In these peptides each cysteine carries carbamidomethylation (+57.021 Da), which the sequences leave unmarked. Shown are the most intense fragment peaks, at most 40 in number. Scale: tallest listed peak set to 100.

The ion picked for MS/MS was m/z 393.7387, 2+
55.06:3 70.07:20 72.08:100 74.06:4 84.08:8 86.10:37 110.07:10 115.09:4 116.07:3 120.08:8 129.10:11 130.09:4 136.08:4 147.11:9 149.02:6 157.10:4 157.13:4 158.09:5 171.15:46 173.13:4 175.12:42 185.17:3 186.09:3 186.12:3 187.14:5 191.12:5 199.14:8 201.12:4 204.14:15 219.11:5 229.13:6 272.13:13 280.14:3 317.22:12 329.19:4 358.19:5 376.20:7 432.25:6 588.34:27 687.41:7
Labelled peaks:
147.11 → y1 +K
204.14 → y2 +G
317.22 → y3 +L
432.25 → y4 +D
588.34 → y6 +GV
687.41 → y7 +V
199.14 → b2 +VV
129.10 → y1-H2O
130.09 → y1-NH3
186.12 → y2-H2O
171.15 → a2
157.10 → internal VG
272.13 → internal GVD
72.08 → imm V
84.08 → imm K-NH3
86.10 → imm L/I
Likeliest peptide: VVGVDLGK
ID confidence: 99%
Modifications: none; Elemental formula: C35H63N9O11; Monoisotopic mass: 785.4647 Da; Error: -2.4 ppm; Share of listed intensity explained: 65%; Backbone bonds with an ion: 6 of 7; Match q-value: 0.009; Taxon: Streptomyces rimosus; Residues the ladder does not order: G3-V4

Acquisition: Sample: Streptomyces rimosus subsp. rimosus. Recorded for this sample: material: cells. The digestion used trypsin. Acquisition instrument: Q Exactive HF. The software merged each recognised isotope cluster into one peak at charge 1.